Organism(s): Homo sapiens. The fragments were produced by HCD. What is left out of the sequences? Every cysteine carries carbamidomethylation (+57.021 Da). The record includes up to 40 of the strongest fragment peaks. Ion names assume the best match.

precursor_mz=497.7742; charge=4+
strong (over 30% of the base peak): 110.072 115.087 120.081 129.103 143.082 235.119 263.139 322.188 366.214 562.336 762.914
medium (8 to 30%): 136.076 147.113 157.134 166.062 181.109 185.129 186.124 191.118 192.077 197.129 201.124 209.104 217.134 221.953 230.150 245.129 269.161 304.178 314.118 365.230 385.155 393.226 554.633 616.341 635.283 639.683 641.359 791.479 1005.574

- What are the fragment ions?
  110.072 (H immonium), 115.087 (a2), 120.081 (F immonium), 143.082 (b2), 157.134 (int(AL-CO)), 181.109 (int(AH-CO)), 185.129 (int(AL)), 197.129 (int(PV)), 201.124 (int(VT)), 209.104 (int(AH)), 217.134 (int(PF-CO)), 230.150 (int(TK)), 235.119 (int(HP)), 245.129 (int(PF)), 269.161 (y2), 322.188 (int(LAH)), 366.214 (y3), 393.226 (int(ALAH)), 554.633 (y14+++), 562.336 (y5), 635.283 (int(PFFQD)), 639.683 (y17+++), 762.914 (y13++), 791.479 (y7), 1005.574 (y9)

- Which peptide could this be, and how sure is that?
  AALAHPFFQDVTKPVPHL
Confidence in the match: very strong, 99%
Lower-ranked matches: none

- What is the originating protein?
  Cyclin-dependent kinase 2 (CDK2, P24941), residues 279 to 296.

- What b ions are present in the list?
  b2.

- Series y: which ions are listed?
  y2, y3, y5, y7, y9, y13, y14 and y17.